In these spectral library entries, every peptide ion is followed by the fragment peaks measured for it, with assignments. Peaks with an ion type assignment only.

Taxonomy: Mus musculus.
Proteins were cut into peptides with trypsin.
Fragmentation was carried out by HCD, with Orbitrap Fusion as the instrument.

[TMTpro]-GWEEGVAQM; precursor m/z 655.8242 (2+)
101.071/46 "Q immonium",102.055/42 "E immonium",104.053/25 "M immonium",
150.059/69 "y1",187.072/24 "internal EG",200.103/220 "internal AQ",
260.107/287 "y2-H2O",261.091/173 "y2-NH3",278.118/47 "y2",
305.216/99 "tag ion",332.129/48 "y3-NH3",362.237/78 "b1",
520.323/44 "a2",548.317/173 "b2",649.365/38 "a3",
677.361/296 "b3",778.405/29 "a4",806.404/188 "b4",
835.434/30 "a5",845.413/68 "b5-H2O",863.425/999 "b5",
934.499/174 "a6",944.483/23 "b6-H2O",962.495/222 "b6",
1033.532/92 "b7"
Est. probability: 99%

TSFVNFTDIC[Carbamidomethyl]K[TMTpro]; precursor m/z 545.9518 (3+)
120.081/668 "F immonium",161.092/91 "a2",171.076/53 "b2-H2O",
189.087/104 "b2",214.119/56 "internal VN",217.082/67 "internal TD",
219.150/106 "internal FV-CO",234.124/174 "internal NF-CO",235.108/53 "internal SF",
247.145/54 "internal FV",262.119/120 "internal NF",297.667/69 "y2-NH3 2+",
305.215/196 "tag ion",306.180/239 "y2 2+",318.145/288 "b3-H2O",
336.156/163 "b3",361.188/109 "internal FVN",451.322/999 "y1",
478.195/67 "internal NFTD",532.242/68 "b5-NH3",611.352/879 "y2",
696.339/66 "b6",724.439/83 "y3",839.464/42 "y4",
940.512/60 "y5"
Est. probability: 99%

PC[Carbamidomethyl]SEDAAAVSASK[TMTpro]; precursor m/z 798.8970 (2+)
230.096/295 "a2",258.092/555 "b2",474.164/396 "b4",
538.354/523 "y2",589.192/341 "b5",609.390/338 "y3",
696.422/999 "y4",795.493/553 "y5",866.528/606 "y6",
937.565/558 "y7"
Est. probability: 99%

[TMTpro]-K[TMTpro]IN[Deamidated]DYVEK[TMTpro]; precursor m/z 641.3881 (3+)
102.055/96 "E immonium",136.076/413 "Y immonium",305.216/381 "tag ion",
369.263/287 "b1 2+",425.804/145 "b2 2+",451.322/681 "y1",
483.319/999 "b3 2+",540.833/583 "b4 2+",580.366/479 "y2",
622.365/193 "b5 2+",671.903/187 "b6 2+",679.433/195 "y3",
842.497/354 "y4",957.525/571 "y5",1072.555/380 "y6",
1080.652/182 "b4"
Est. probability: 99%

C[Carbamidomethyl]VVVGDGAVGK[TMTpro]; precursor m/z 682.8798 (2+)
171.149/71 "internal VV-CO",199.145/68 "internal VV",232.112/786 "a2",
260.107/999 "b2",301.114/66 "internal GDGA",305.216/58 "tag ion",
331.180/116 "a3",359.176/706 "b3",451.322/218 "y1",
458.244/70 "b4",508.344/762 "y2",607.413/340 "y3",
678.449/93 "y4",735.471/376 "y5",850.497/130 "y6",
889.507/64 "y7-H2O",907.520/539 "y7",1006.589/261 "y8",
1105.656/90 "y9"
Est. probability: 99%